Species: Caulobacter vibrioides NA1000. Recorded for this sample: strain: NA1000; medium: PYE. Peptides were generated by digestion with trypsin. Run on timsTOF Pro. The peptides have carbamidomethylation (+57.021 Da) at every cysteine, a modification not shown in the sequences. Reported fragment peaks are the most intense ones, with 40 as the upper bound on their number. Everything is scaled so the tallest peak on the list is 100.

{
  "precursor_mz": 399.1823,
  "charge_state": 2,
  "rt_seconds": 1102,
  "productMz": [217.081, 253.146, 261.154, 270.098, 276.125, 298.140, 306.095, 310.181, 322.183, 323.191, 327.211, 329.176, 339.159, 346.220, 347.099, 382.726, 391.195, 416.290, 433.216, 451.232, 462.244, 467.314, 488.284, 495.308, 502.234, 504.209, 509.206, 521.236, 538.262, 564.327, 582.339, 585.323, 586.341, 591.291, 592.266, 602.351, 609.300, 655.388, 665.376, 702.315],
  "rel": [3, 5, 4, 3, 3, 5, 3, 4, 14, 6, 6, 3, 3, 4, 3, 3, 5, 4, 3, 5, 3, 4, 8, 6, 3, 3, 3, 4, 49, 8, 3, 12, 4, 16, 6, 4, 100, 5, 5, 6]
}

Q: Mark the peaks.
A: internal-SE at 217.081, y2 at 322.183, y3-H2O at 433.216, y3 at 451.232, y4-NH3 at 521.236, y4 at 538.262, y5-H2O at 591.291, y5-NH3 at 592.266, y5 at 609.300

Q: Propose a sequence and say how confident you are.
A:
- GMASEFR [very high, 98%]

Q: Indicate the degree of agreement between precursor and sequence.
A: The mass error is -4.7 ppm, as the calculated m/z is 399.1842.